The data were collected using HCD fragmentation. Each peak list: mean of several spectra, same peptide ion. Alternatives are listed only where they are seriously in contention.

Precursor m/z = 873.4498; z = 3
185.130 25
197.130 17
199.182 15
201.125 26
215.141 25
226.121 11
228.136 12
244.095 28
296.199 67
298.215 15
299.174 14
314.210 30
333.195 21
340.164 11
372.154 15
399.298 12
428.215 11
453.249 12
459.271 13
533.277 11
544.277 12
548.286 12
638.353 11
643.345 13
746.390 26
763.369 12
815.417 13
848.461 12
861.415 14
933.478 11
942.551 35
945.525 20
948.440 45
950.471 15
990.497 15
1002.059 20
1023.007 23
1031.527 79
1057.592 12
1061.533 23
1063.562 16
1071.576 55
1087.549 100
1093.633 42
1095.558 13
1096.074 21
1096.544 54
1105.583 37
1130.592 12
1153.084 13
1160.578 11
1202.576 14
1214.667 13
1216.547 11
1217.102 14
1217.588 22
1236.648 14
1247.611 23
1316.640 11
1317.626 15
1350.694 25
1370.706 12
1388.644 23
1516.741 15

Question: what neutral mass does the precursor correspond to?
The expression (m/z − 1.00728) × 3 evaluates to 2617.328 Da.

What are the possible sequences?
1) LSLIFNSVDIKADDPGGLTEAEWK, probability 0.99

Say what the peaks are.
1087.549: y(10)
296.199: b(3)-H2O
1096.544: y(20)(2+)
314.210: b(3)
201.125: b(2)
1023.007: y(19)(2+)
1388.644: y(13)
333.195: y(2)
1516.741: y(14)
990.497: y(9)
1202.576: y(11)
1153.084: y(21)(2+)
815.417: y(15)(2+)
228.136: int. GGL
544.277: y(10)(2+)
763.369: y(6)
533.277: y(4)
933.478: y(8)

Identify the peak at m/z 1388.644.
At m/z 1388.644 the ion is y(13), which denotes the last 13 residues (ADDPGGLTEAEWK), charge 1+.

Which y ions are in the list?
y2, y4, y6, y8, y9, y10, y11, y13, y14, y15, y19, y20 and y21.

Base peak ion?
Peak at m/z 1087.549, assigned y(10): the last 10 residues (PGGLTEAEWK), charge 1+.